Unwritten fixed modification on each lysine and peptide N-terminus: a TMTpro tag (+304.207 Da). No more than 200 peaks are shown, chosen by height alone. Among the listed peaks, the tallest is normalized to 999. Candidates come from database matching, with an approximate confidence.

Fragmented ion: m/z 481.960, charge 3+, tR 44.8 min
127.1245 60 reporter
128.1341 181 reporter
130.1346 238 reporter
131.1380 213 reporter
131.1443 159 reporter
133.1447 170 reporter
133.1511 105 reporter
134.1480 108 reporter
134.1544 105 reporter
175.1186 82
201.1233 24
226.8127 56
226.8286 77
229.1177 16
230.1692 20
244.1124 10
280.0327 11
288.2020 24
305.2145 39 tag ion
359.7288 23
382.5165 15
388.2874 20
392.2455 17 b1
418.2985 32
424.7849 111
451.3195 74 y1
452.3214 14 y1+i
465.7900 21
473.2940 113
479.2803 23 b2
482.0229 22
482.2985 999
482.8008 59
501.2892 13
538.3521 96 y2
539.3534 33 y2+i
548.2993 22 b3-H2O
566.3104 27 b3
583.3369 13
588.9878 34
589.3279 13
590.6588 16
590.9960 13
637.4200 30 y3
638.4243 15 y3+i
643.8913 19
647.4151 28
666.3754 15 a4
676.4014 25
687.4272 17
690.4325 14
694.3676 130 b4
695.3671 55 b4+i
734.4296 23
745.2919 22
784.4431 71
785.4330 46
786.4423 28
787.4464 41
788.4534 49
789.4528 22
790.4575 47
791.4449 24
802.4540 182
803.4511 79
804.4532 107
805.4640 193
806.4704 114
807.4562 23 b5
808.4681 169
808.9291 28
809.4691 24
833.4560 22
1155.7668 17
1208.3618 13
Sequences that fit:
* SSSQIVSK: secure
Mods: only the fixed ones | Calculated mass: 1442.8590 Da | Share of listed intensity explained: 37% | Backbone bonds with an ion: 7 of 7 | Neutral mass: 1442.858 Da | Residues the ladder does not order: none

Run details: Digestion of the proteins employed trypsin. The experiment used Orbitrap Fusion Lumos as its mass spectrometer.